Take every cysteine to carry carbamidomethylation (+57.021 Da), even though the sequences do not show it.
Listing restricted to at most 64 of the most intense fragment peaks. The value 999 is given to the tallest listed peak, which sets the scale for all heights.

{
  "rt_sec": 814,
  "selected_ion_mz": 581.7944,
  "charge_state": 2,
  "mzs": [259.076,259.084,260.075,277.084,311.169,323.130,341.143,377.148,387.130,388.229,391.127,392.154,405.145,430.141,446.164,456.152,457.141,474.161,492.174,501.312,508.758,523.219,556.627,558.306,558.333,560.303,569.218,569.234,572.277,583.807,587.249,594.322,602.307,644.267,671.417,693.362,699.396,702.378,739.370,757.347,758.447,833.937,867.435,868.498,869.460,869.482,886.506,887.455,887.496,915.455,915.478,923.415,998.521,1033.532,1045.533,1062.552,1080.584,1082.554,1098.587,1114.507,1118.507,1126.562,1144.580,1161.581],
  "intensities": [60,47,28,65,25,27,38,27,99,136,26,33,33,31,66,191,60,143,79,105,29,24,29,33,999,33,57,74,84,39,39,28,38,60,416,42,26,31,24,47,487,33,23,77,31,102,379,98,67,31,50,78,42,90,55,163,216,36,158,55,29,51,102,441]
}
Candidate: EM(+15.99)QSLGLNVR
How sure: 99%
Elemental formula: C47H83N15O17S
Precursor error: -6.0 ppm
Protein match: DNA-directed RNA polymerase subunit beta (rpoB, B2UQY2)
Species: Akkermansia muciniphila
Precursor neutral mass: 1161.574 Da
Peak assignments:
259.08: b2-H2O+
277.08: b2+
341.14: b3-CH4SO+
377.15: a3+
387.13: b3-H2O+
388.23: y3+
405.15: b3+
474.16: b4-H2O+
492.17: b4+
501.31: y4+
508.76: y9-NH3++
558.33: y5+
587.25: b5-H2O+
644.27: b6-H2O+
671.42: y6+
757.35: b7-H2O+
758.45: y7+
868.50: y8-H2O+
869.48: y8-NH3+
886.51: y8+
1033.53: y9+

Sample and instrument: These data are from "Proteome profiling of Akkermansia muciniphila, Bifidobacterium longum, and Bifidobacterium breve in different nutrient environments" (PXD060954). Origin (species): Akkermansia muciniphila ATCC BAA-835. Cell pellets lysed in 8 M urea, reduced, FASP alkylation and trypsin digestion, C18 ZipTip desalting; nanoElute C18 (25 cm Aurora) separation on a timsTOF Pro in positive DDA-PASEF mode; spectral counting (NSAF) quantification. Sample conditions: strain: ATCC BAA-835; treatment: monoculture; medium: BHI base medium; material: cell pellet; time: 24 h. Enzyme: trypsin. These spectra were measured on timsTOF Pro.